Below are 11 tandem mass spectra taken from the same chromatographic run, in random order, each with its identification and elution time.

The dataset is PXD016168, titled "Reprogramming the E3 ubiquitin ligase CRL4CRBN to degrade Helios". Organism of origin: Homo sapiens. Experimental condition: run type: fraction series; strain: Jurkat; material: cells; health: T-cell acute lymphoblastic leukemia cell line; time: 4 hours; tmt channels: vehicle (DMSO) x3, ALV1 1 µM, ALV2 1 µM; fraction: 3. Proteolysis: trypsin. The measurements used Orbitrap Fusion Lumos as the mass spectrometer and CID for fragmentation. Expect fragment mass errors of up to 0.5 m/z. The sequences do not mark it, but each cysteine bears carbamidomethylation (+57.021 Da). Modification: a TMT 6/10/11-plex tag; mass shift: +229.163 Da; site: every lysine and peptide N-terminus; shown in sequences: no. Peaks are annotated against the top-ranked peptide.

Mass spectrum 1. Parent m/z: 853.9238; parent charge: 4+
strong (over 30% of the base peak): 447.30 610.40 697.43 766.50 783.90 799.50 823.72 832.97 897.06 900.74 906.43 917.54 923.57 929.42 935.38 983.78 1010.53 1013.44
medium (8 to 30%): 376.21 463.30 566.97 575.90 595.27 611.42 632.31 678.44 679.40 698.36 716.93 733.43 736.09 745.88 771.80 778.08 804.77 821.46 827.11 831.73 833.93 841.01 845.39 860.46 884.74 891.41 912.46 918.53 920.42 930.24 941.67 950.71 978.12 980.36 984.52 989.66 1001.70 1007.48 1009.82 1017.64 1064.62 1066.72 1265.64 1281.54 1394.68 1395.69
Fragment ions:
| m/z | ion |
|---|---|
| 376.21 | y1 |
| 447.30 | y2 |
| 610.40 | y3 |
| 697.43 | y4 |
| 860.46 | y5 |
| 917.54 | y6 |
| 1064.62 | y7 |
| 1265.64 | y9 |
| 884.74 | y14^2 |
| 941.67 | y15^2 |
| 1066.72 | y17^2 |
| 595.27 | b3 |
| 920.42 | b6 |
| 1281.54 | b9 |
| 1394.68 | b10 |
| 766.50 | b11^2 |
| 823.72 | b12^2 |
| 900.74 | b14^2 |
| 1017.64 | b16^2 |
| 716.93 | b17^3 |
| 745.88 | b18^3 |
| 783.90 | b19^3 |
| 832.97 | b20^3 |
| 906.43 | b22^3 |
| 935.38 | b23^3 |
| 989.66 | b24^3 |
| 1013.44 | b25^3 |
| 891.41 | b14-H2O^2 |
| 611.42 | y3 13C |
| 698.36 | y4 13C |
| 918.53 | y6 13C |
| 1395.69 | b10 13C |
Peptide call: TTYPIDETMIHNGPPHNSNFGYSYAK, high, 99%
RT: 101.0 min

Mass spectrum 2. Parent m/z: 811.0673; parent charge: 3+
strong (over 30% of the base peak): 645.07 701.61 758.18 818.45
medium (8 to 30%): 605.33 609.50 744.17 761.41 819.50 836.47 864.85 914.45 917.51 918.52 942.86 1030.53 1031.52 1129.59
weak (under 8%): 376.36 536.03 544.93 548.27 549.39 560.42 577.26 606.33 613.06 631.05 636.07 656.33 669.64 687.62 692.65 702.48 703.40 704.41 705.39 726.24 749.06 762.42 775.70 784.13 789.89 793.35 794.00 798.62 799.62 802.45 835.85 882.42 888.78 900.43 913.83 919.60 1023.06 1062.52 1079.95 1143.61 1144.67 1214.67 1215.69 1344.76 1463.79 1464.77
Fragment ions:
| m/z | ion |
|---|---|
| 548.27 | y4 |
| 605.33 | y5 |
| 704.41 | y6 |
| 761.41 | y7 |
| 818.45 | y8 |
| 917.51 | y9 |
| 1030.53 | y10 |
| 1143.61 | y11 |
| 1214.67 | y12 |
| 656.33 | b4 |
| 544.93 | b8^2 |
| 609.50 | b9^2 |
| 645.07 | b10^2 |
| 701.61 | b11^2 |
| 758.18 | b12^2 |
| 835.85 | b14^2 |
| 864.85 | b15^2 |
| 914.45 | b16^2 |
| 942.86 | b17^2 |
| 900.43 | y9-NH3 |
| 749.06 | b12-H2O^2 |
| 549.39 | y4 13C |
| 606.33 | y5 13C |
| 705.39 | y6 13C |
| 762.42 | y7 13C |
| 819.50 | y8 13C |
| 918.52 | y9 13C |
| 1031.52 | y10 13C |
Peptide call: AM[Oxidation]AHCGSQEALIVGGVGCNVR, high, 99%
RT: 47.1 min

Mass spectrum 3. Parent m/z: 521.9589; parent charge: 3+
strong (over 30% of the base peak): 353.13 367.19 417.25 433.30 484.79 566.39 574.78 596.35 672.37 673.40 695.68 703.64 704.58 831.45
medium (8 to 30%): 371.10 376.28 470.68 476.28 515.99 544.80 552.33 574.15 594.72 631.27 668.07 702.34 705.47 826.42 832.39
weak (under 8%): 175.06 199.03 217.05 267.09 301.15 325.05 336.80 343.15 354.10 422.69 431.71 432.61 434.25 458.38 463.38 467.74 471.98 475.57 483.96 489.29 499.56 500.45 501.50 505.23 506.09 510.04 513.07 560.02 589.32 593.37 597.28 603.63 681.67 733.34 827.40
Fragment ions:
| m/z | ion |
|---|---|
| 376.28 | y1 |
| 433.30 | y2 |
| 596.35 | y3 |
| 733.34 | y4 |
| 367.19 | y4^2 |
| 431.71 | y5^2 |
| 544.80 | y7^2 |
| 476.28 | b2 |
| 589.32 | b3 |
| 702.34 | b4 |
| 831.45 | b5 |
| 484.79 | b6^2 |
| 566.39 | b7^2 |
| 594.72 | b8^2 |
| 515.99 | p-H2O^3 |
| 434.25 | y2 13C |
| 597.28 | y3 13C |
| 832.39 | b5 13C |
Peptide call: MDLIEHYGK, high, 99%
RT: 78.3 min

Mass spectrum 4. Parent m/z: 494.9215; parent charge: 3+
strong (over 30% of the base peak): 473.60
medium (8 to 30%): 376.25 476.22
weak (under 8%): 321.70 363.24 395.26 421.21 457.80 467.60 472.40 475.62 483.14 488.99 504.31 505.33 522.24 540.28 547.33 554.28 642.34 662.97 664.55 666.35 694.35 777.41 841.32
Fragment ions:
| m/z | ion |
|---|---|
| 376.25 | y1 |
| 505.33 | y2 |
| 642.34 | y3 |
| 321.70 | y3^2 |
| 395.26 | y4^2 |
| 504.31 | y6^2 |
| 476.22 | b2 |
| 694.35 | b4 |
| 841.32 | b5 |
| 554.28 | b7^2 |
| 488.99 | p-H2O^3 |
Peptide call: MDAFM[Oxidation]HEK, high, 99%
RT: 32.5 min

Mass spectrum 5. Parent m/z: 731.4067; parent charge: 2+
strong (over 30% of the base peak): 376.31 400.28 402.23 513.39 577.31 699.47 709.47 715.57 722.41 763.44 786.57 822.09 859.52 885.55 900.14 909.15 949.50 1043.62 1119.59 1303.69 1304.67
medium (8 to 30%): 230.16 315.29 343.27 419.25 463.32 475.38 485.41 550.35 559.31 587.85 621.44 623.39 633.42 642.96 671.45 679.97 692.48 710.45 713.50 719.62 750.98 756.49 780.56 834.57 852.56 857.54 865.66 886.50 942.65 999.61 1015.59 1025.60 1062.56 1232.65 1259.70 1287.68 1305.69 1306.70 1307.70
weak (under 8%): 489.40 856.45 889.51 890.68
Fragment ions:
| m/z | ion |
|---|---|
| 419.25 | y3 |
| 577.31 | y5 |
| 763.44 | y7 |
| 949.50 | y8 |
| 475.38 | y8^2 |
| 1062.56 | y9 |
| 1119.59 | y10 |
| 343.27 | b1 |
| 400.28 | b2 |
| 513.39 | b3 |
| 699.47 | b4 |
| 756.49 | b5 |
| 885.55 | b6 |
| 942.65 | b7 |
| 1043.62 | b8 |
| 1287.68 | b10 |
| 402.23 | y3-NH3 |
| 559.31 | y5-H2O |
| 1025.60 | b8-H2O |
| 315.29 | a1 |
| 485.41 | a3 |
| 671.45 | a4 |
| 857.54 | a6 |
| 1015.59 | a8 |
| 1259.70 | a10 |
| 722.41 | p-H2O^2 |
| 886.50 | b6 13C |
Peptide call: LGIWGEGTPFR, high, 99%
RT: 152.7 min

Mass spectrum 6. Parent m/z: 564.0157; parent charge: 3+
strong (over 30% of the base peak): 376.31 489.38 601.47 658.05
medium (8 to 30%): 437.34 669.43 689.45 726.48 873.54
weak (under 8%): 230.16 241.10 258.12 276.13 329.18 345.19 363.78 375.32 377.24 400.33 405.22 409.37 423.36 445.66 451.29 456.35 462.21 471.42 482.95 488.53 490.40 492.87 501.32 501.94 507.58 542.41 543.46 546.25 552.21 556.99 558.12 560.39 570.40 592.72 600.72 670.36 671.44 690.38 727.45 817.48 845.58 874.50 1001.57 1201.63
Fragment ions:
| m/z | ion |
|---|---|
| 376.31 | y1 |
| 489.38 | y2 |
| 560.39 | y3 |
| 689.45 | y4 |
| 817.48 | y5 |
| 409.37 | y5^2 |
| 570.40 | b3 |
| 669.43 | b4 |
| 726.48 | b5 |
| 873.54 | b6 |
| 437.34 | b6^2 |
| 1001.57 | b7 |
| 501.32 | b7^2 |
| 601.47 | b9^2 |
| 658.05 | b10^2 |
| 400.33 | y5-H2O^2 |
| 377.24 | y1 13C |
| 490.40 | y2 13C |
| 670.36 | b4 13C |
| 690.38 | y4 13C |
| 727.45 | b5 13C |
| 874.50 | b6 13C |
Peptide call: LLNVGFQEALK, high, 99%
RT: 169.9 min

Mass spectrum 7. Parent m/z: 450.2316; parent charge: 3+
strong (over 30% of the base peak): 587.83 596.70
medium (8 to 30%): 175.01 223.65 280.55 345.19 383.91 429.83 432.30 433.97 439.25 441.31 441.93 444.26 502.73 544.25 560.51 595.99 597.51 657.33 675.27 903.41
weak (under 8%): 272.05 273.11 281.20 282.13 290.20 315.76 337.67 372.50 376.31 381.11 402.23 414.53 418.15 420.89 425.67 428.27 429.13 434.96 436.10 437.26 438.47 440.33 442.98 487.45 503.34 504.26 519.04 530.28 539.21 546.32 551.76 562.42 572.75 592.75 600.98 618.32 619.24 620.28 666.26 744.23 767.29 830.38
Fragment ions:
| m/z | ion |
|---|---|
| 175.01 | y1 |
| 290.20 | y2 |
| 223.65 | y3^2 |
| 281.20 | y4^2 |
| 337.67 | y5^2 |
| 381.11 | y6^2 |
| 502.73 | y8^2 |
| 345.19 | b1 |
| 402.23 | b2 |
| 675.27 | b4 |
| 903.41 | b6 |
| 530.28 | b7^2 |
| 587.83 | b8^2 |
| 429.13 | y3-NH3 |
| 657.33 | y5-NH3 or b4-H2O |
| 444.26 | p-H2O^3 |
Peptide call: DGWSLDRDR, high, 99%
RT: 23.8 min

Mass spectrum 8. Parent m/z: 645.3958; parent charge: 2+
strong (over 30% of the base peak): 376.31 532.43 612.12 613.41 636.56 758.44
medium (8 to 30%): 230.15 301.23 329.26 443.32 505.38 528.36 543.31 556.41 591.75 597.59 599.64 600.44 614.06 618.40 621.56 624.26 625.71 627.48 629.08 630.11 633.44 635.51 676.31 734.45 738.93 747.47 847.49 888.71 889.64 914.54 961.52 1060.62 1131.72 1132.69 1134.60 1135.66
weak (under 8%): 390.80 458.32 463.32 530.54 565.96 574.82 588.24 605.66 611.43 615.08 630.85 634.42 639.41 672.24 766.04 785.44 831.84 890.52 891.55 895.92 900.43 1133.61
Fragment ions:
| m/z | ion |
|---|---|
| 376.31 | y1 |
| 532.43 | y3 |
| 734.45 | y5 |
| 847.49 | y6 |
| 961.52 | y7 |
| 329.26 | b1 |
| 443.32 | b2 |
| 556.41 | b3 |
| 758.44 | b5 |
| 914.54 | b7 |
| 458.32 | y2-NH3 |
| 301.23 | a1 |
| 528.36 | a3 |
| 636.56 | p-H2O^2 |
Peptide call: VNISDGVK, fairly high, 95%
RT: 47.8 min

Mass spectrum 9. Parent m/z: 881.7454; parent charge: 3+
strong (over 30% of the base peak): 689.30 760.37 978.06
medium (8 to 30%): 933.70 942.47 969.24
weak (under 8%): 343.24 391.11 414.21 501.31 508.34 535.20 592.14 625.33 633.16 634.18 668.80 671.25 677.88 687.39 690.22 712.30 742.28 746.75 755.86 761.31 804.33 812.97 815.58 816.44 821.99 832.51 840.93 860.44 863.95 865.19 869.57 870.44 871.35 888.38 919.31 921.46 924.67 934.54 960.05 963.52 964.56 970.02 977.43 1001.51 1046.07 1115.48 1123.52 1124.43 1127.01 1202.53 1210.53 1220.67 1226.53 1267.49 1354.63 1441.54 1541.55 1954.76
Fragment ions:
| m/z | ion |
|---|---|
| 535.20 | y5 |
| 689.30 | y7 |
| 760.37 | y8 |
| 888.38 | y9 |
| 1001.51 | y10 |
| 1202.53 | y12 |
| 343.24 | b1 |
| 687.39 | b5 |
| 816.44 | b6 |
| 963.52 | b7 |
| 1123.52 | b8 |
| 1210.53 | b9 |
| 1267.49 | b10 |
| 1354.63 | b11 |
| 677.88 | b11^2 |
| 1441.54 | b12 |
| 942.47 | b16^2 |
| 978.06 | b17^2 |
| 671.25 | y7-H2O |
| 742.28 | y8-H2O |
| 712.30 | b12-H2O^2 |
| 755.86 | b13-H2O^2 |
| 812.97 | b14-H2O^2 |
| 869.57 | b15-H2O^2 |
| 933.70 | b16-H2O^2 |
| 969.24 | b17-H2O^2 |
| 690.22 | y7 13C |
| 761.31 | y8 13C |
| 964.56 | b7 13C |
| 1124.43 | b8 13C |
Peptide call: LASGEEFCSGSSSNLQAPGGSSER, high, 99%
RT: 58.6 min

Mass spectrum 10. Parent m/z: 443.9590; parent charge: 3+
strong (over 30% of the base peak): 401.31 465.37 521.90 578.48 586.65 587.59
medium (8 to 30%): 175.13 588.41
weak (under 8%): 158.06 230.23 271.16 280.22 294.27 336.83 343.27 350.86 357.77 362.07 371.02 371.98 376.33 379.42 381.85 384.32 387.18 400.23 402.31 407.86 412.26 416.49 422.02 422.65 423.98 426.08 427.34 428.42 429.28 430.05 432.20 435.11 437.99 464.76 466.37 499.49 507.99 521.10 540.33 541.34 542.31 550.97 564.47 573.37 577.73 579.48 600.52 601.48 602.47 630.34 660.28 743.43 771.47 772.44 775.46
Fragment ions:
| m/z | ion |
|---|---|
| 175.13 | y1 |
| 401.31 | y3 |
| 630.34 | y6 |
| 743.43 | y7 |
| 294.27 | b1^2 |
| 350.86 | b2^2 |
| 379.42 | b3^2 |
| 407.86 | b4^2 |
| 465.37 | b5^2 |
| 521.90 | b6^2 |
| 578.48 | b7^2 |
| 158.06 | y1-NH3 |
| 402.31 | y3 13C |
Peptide call: KLGGDLLR, high, 99%
RT: 50.8 min

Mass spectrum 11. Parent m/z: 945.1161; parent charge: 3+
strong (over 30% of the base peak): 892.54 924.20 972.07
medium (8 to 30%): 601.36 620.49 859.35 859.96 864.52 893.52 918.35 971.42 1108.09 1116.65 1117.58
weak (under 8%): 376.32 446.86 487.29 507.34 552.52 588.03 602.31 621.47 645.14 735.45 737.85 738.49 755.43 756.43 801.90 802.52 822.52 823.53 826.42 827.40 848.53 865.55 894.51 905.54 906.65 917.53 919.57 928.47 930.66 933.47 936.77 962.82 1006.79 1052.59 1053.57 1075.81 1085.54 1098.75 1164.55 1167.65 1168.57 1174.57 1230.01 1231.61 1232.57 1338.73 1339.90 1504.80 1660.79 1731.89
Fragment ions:
| m/z | ion |
|---|---|
| 376.32 | y1 |
| 507.34 | y2 |
| 620.49 | y3 |
| 735.45 | y4 |
| 822.52 | y5 |
| 1116.65 | y7 |
| 971.42 | y17^2 |
| 487.29 | b2 |
| 601.36 | b3 |
| 755.43 | b5 |
| 892.54 | b6 |
| 446.86 | b6^2 |
| 552.52 | b9^2 |
| 588.03 | b10^2 |
| 737.85 | b14^2 |
| 859.35 | b16^2 |
| 1085.54 | b9-H2O |
| 924.20 | b17-H2O^2 |
| 864.52 | a6 |
| 602.31 | b3 13C |
| 621.47 | y3 13C |
| 756.43 | b5 13C |
| 823.53 | y5 13C |
| 893.52 | b6 13C |
Peptide call: QENPGHPGGAGGGEQDFM[Oxidation]SDLMK, high, 99%
RT: 57.7 min